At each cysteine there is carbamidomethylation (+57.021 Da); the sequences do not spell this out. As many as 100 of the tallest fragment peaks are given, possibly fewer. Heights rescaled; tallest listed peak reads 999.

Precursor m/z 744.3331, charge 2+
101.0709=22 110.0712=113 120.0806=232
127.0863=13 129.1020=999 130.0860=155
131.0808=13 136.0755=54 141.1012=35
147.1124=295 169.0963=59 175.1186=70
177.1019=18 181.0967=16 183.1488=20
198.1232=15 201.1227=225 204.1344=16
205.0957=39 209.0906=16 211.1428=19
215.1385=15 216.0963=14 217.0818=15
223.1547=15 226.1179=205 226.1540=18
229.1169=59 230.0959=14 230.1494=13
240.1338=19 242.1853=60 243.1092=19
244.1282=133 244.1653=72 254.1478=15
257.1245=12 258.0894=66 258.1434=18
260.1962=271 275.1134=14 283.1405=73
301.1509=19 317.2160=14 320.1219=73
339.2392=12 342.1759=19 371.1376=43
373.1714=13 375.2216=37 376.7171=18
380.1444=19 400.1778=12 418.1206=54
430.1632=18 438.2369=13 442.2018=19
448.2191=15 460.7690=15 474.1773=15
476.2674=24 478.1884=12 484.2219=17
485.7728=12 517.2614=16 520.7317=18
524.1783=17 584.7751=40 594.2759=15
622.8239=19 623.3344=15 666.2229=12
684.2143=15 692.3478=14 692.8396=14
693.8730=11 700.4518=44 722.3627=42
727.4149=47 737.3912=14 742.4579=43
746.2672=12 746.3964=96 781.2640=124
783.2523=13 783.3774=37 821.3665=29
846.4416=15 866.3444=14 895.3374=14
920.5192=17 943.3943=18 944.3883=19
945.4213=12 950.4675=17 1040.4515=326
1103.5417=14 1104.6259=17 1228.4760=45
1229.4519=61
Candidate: FGDKPCCFTDLK - 99%
Share of listed intensity explained: 55% | Bonds covered: 10 of 11 | Protein: N-alpha-acetyltransferase 25, NatB auxiliary subunit (NAA25, Q14CX7) | Residues: 359-370 | Order not fixed by the main ion series: F1-G2
Fragment ions:
147.1124  y1
260.1962  y2
375.2216  y3
476.2674  y4
623.3344  y5
783.3774  y6
943.3943  y7
1040.4515  y8
520.7317  y8++
584.7751  y9++
205.0957  b2
320.1219  b3
448.2191  b4
1228.4760  b10
129.1020  y1-H2O
130.0860  y1-NH3
242.1853  y2-H2O
177.1019  a2
301.1509  int(GDK)
418.1206  int(PCC)
524.1783  int(CFTD)
781.2640  int(PCCFTD)
120.0806  immonium F

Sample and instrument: The sample under study is from Homo sapiens. Experimental condition: run type: fraction series; strain: HCCLM3; material: cells; health: hepatocellular carcinoma; method: Q Exactive, data-dependent LC-MS/MS. Fragmentation = HCD.